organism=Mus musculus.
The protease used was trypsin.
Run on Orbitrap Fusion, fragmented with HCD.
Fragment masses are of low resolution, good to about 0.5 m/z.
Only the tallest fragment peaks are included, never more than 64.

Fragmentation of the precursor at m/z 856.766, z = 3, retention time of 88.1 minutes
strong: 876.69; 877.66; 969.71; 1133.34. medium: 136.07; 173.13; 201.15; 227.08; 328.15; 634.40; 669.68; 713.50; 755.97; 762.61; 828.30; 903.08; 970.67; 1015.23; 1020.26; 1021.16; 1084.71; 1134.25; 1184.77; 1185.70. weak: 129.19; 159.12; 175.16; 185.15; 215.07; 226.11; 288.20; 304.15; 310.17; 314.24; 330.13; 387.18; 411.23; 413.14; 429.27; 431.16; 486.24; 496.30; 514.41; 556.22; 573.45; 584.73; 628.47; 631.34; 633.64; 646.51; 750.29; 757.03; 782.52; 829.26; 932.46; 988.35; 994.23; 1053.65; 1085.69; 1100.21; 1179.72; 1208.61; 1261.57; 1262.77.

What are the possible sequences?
{"SLCPETWPMWAGRPQDGVAVLVR": 0.99}

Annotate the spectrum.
[(159.12, "immonium W"), (173.13, "a(2)"), (175.16, "y(1)"), (201.15, "b(2)"), (304.15, "b(3)"), (387.18, "y(3)"), (486.24, "y(4)"), (631.34, "b(6)"), (669.68, "y(13)++"), (713.50, "y(7)"), (755.97, "y(20)+++"), (762.61, "y(14)++"), (876.69, "y(16)++"), (969.71, "y(17)++"), (1020.26, "y(18)++"), (1053.65, "y(10)"), (1084.71, "y(19)++"), (1133.34, "y(20)++"), (1184.77, "y(21)++")]

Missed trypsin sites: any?
Zero missed sites.

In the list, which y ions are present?
y1, y3, y4, y7, y10, y13, y14, y16, y17, y18, y19, y20 and y21.

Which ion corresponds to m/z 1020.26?
m/z 1020.26: y(18)++, the last 18 residues (TWPMWAGRPQDGVAVLVR), charge 2+.